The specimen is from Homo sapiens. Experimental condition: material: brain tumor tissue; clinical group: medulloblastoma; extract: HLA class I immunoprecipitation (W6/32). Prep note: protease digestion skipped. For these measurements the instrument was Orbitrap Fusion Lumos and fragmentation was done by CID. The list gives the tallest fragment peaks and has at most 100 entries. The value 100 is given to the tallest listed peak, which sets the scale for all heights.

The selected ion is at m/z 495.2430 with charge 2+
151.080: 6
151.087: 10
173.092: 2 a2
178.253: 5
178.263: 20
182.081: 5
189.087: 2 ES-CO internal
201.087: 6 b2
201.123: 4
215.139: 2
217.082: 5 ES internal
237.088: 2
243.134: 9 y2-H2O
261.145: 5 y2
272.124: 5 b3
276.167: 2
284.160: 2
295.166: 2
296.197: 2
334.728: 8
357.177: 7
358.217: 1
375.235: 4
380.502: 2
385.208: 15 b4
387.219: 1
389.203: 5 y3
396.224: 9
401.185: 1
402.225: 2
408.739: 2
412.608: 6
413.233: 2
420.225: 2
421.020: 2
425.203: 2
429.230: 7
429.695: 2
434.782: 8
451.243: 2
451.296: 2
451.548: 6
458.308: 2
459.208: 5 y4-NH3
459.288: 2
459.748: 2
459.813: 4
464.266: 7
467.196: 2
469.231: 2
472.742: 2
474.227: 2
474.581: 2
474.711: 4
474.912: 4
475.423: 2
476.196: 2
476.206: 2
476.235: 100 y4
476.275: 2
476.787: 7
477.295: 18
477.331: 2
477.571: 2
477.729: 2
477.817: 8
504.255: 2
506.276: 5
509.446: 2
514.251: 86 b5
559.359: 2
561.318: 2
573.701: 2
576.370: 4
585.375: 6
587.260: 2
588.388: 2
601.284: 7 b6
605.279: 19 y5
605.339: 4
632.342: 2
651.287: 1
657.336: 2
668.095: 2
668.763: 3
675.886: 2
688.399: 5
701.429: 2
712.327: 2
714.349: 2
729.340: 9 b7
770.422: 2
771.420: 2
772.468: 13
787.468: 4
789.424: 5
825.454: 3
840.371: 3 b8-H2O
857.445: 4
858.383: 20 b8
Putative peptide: AEALESQEL
Conf.: very high, 99%
Mods: none
Calculated mass: 988.4713 Da
Matched intensity: 49%
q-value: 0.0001
Observed mass: 988.471 Da